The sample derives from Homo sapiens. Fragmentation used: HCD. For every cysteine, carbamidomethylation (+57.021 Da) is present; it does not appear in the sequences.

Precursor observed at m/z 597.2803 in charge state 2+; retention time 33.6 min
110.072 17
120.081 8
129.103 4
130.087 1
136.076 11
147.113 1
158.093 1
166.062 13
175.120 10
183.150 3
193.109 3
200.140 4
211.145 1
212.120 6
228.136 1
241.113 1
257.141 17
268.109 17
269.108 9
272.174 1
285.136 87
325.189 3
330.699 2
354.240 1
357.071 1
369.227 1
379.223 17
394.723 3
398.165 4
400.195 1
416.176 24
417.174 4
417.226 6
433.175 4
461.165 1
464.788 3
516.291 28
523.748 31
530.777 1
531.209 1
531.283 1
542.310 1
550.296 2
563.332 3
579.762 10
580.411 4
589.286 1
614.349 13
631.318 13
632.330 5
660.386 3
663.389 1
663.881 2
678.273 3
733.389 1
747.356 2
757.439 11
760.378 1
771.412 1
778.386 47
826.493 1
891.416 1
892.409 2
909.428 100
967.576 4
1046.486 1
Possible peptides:
* FHMFDVGGQR, 99%
Molecular formula: C53H76N16O14S
Monoisotopic mass: 1192.5448 Da
Mass error: +1.1 ppm
Backbone bonds with an ion: 7 of 9
Measured neutral mass: 1192.546 Da
Annotated peaks:
- imm. H, 110.072
- imm. F, 120.081
- y1-NH3, 158.093
- y1, 175.120
- int(HM-CO), 241.113
- a2, 257.141
- int(HM), 269.108
- b2, 285.136
- b3-H2O, 398.165
- y4-NH3, 400.195
- b3, 416.176
- y4, 417.226
- y5, 516.291
- y9++, 523.748
- y6, 631.318
- b5, 678.273
- y7-H2O, 760.378
- y7, 778.386
- y8-H2O, 891.416
- y8-NH3, 892.409
- y8, 909.428
- y9, 1046.486